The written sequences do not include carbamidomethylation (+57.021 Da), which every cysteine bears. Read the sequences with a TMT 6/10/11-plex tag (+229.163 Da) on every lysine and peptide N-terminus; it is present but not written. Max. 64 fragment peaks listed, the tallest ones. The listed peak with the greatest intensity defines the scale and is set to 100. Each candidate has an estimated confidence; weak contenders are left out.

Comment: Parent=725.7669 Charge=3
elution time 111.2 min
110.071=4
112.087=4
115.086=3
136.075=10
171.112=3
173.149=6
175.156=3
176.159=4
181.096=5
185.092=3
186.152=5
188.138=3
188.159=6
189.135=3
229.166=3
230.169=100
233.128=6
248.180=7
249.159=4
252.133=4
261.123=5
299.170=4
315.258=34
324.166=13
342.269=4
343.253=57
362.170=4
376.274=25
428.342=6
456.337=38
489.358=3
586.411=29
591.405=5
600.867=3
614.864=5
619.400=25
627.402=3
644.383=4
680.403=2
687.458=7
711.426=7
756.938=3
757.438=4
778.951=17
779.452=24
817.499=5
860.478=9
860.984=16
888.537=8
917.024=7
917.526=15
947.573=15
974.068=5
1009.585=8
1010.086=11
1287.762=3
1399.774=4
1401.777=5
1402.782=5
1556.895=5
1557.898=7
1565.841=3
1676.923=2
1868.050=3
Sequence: IIYPTAPSRPYTPLK
Probability: 0.99
PTMs: only the fixed ones
Source protein: Lysophospholipase-like protein 1 (Lyplal1, Q3UFF7)
Position in protein: 57-71
Species: Mus musculus
Neutral mass: 2174.279 Da
Ions assigned:
  376.274 y1+
  489.358 y2+
  586.411 y3+
  687.458 y4+
  947.573 y6+
  1287.762 y9+
  644.383 y9++
  1556.895 y12+
  778.951 y12++
  860.478 y13++
  917.024 y14++
  343.253 b1+
  456.337 b2+
  619.400 b3+
  817.499 b5+
  888.537 b6+
  614.864 b9++
  315.258 a1+
  428.342 a2+
  591.405 a3+
  185.092 internal-PS
  233.128 internal-YP-CO
  261.123 internal-YP
  362.170 internal-YPT
  112.087 R-NH3 immonium
  136.075 Y immonium
  230.169 intact tag
  779.452 y12++ M+1
  860.984 y13++ M+1
  917.526 y14++ M+1
  1557.898 y12+ M+1

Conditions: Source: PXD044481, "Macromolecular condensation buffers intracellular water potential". Biological source: Mus musculus. Conditions of this sample: material: primary lung fibroblasts; tmt channels: control, hypoosmotic, hyperosmotic, low temperature, high temperature (duplicates) mixed in one run. Enzyme used for proteolysis: trypsin. Fragmentation was carried out by HCD, with Q Exactive as the instrument.